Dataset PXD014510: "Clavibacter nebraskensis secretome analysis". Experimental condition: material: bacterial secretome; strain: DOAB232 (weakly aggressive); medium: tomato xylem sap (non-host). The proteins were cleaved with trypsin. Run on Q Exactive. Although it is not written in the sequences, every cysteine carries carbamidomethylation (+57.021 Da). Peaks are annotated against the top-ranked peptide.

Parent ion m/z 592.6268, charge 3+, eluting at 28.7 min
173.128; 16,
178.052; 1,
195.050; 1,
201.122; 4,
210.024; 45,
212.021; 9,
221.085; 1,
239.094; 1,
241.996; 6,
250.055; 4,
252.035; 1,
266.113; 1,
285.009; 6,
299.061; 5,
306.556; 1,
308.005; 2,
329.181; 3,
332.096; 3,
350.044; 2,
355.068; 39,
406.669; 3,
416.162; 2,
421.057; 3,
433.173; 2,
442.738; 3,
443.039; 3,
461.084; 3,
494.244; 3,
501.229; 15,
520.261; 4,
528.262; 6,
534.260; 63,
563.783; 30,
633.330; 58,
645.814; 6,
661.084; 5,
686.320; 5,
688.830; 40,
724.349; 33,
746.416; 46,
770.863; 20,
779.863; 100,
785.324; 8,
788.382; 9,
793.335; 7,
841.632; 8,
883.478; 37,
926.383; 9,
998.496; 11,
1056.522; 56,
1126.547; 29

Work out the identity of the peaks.
y16-NH3++ at 779.863, y6 at 534.260, y7 at 633.330, y8 at 746.416, y14++ at 688.830, y9 at 883.478, y15++ at 724.349, y12++ at 563.783, y12 at 1126.547, a2 at 173.128, y10 at 998.496, y16++ at 788.382, y11++ at 528.262, b2 at 201.122, b3 at 329.181

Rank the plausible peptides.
{"TVQASYAGDHLVGGGTSR": "very strong, 99%"}

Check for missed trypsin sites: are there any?
There are none.